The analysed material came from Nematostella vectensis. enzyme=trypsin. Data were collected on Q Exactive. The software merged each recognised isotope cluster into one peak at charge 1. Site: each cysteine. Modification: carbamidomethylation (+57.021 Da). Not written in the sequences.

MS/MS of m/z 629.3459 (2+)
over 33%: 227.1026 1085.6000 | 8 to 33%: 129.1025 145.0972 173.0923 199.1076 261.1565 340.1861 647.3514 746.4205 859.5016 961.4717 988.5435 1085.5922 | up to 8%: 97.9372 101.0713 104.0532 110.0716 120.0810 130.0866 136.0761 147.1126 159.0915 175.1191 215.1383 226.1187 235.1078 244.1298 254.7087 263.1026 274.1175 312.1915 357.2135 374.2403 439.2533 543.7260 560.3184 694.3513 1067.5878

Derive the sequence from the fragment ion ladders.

Precursor neutral mass is 1256.677 Da (m/z 629.3459, charge state 2+).

y ladder (C-terminus first), start = water + proton (19.018):
y1 147.1126: +128.0948 = K
y2 261.1565: +114.0439 = N
y3 374.2403: +113.0838 = L/I
y4 560.3184: +186.0781 = W
y5 647.3514: +87.0330 = S
y6 746.4205: +99.0691 = V
y7 859.5016: +113.0811 = L/I
y8 988.5435: +129.0419 = E
y9 1085.6000: +97.0565 = P
Last y ion to MH+: 172.08 = a mass that would fit A + T

What the steps support is [gap 172.08]PELVSWLNK; they leave the rest open. L is written for L/I.

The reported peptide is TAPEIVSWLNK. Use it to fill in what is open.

Gap 172.08 -> TA (172.085)
Whole peptide: calculated 1256.676 Da, measured 1256.677.

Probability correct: 99%
Matched peaks:
147.1126	y1
261.1565	y2
374.2403	y3
560.3184	y4
647.3514	y5
746.4205	y6
859.5016	y7
988.5435	y8
1085.6000	y9
173.0923	b2
129.1025	y1-H2O
130.0866	y1-NH3
244.1298	y2-NH3
357.2135	y3-NH3
1067.5878	y9-H2O
145.0972	a2
199.1076	int. PE-CO
227.1026	int. PE
274.1175	int. SW
340.1861	int. PEI
439.2533	int. PEIV
159.0915	imm(W)